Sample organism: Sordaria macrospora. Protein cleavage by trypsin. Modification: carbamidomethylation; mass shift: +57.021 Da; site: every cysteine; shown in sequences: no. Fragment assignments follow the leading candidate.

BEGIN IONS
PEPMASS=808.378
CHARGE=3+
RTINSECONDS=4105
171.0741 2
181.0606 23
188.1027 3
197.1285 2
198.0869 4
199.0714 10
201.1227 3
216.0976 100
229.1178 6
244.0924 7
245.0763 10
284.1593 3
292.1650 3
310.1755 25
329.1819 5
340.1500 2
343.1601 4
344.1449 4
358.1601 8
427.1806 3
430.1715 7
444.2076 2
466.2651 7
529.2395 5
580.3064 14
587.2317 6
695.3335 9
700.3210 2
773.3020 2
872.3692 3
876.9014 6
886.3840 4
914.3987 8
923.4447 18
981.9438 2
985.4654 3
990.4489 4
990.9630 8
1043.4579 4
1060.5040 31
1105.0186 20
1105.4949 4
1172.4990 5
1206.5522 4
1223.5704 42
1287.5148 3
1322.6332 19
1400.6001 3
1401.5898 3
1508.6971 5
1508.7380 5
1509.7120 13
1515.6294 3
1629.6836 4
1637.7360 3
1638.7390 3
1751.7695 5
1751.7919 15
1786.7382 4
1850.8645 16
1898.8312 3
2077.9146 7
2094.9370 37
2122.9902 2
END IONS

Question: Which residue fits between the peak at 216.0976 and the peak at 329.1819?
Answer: The gap equals 113.0843 and corresponds to leucine or isoleucine (L/I), which has a residue mass of 113.0841.

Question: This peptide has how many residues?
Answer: Residue count: 20.

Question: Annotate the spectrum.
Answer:
- y2+ +YK, 310.1755
- y4+ +GV, 466.2651
- y5+ +N, 580.3064
- y6+ +N[Deamidated], 695.3335
- y8+ +DI, 923.4447
- y9+ +H, 1060.5040
- y10+ +Y, 1223.5704
- y11+ +V, 1322.6332
- y14+ +NEW, 1751.7919
- y15+ +V, 1850.8645
- y16++ +E, 990.4489
- y17+ +D, 2094.9370
- b2+ +SQ, 216.0976
- b3+ +I, 329.1819
- b4+ +D, 444.2076
- y2-H2O+, 292.1650
- y16-NH3++, 981.9438
- y17-NH3+, 2077.9146
- b2-H2O+, 198.0869
- b2-NH3+, 199.0714
- b4-NH3+, 427.1806
- a2+, 188.1027
- internal ID-CO, 201.1227
- internal ID, 229.1178
- internal NE, 244.0924
- internal DE, 245.0763
- internal IDE-H2O, 340.1500
- internal EVN, 343.1601
- internal DEV, 344.1449
- internal IDE, 358.1601
- internal NEW, 430.1715
- internal VNEW, 529.2395

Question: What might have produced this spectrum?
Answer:
1. SQIDEVNEWVYHDIN[Deamidated]NGVYK	90%
2. SQIDEVNEWVYHDINN[Deamidated]GVYK	10%

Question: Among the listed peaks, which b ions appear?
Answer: b2, b3 and b4.

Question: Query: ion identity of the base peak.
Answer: Peak at m/z 216.0976, assigned b2+: the first 2 residues (SQ), charge 1+.

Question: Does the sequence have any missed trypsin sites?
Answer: No missed cleavages.